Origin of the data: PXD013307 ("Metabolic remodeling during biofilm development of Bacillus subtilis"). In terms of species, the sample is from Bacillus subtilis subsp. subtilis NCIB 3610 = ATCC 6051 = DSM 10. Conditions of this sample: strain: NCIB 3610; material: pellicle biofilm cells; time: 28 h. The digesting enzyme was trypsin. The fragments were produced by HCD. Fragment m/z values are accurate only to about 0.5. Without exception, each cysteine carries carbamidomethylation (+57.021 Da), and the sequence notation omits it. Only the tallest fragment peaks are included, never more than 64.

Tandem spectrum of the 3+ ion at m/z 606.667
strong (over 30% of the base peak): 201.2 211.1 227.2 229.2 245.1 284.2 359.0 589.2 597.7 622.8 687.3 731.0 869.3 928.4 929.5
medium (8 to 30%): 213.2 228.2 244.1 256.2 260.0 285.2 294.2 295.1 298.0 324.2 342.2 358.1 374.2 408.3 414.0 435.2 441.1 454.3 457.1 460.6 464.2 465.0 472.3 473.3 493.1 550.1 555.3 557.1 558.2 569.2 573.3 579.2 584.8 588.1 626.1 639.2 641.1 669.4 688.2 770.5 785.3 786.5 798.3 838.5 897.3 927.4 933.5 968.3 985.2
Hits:
  DLEPILGM[Oxidation]FVNTLALR [favoured]
  DLEPIIGM[Oxidation]FVNTLAIR [outside chance]
Mass alone cannot separate the I and L versions.
Measured neutral mass: 1816.979 Da
Marked peaks for the leading candidate: 201.2 is a2, 211.1 is b2-18, 229.2 is b2, 358.1 is b3, 359.0 is y3, 454.3 is y4-18, 472.3 is y4, 555.3 is y5-18, 569.2 is y10^2, 573.3 is y5, 626.1 is y11^2, 669.4 is y6-18, 687.3 is y6, 688.2 is y6 M+1, 731.0 is y13^2, 786.5 is y7, 933.5 is y8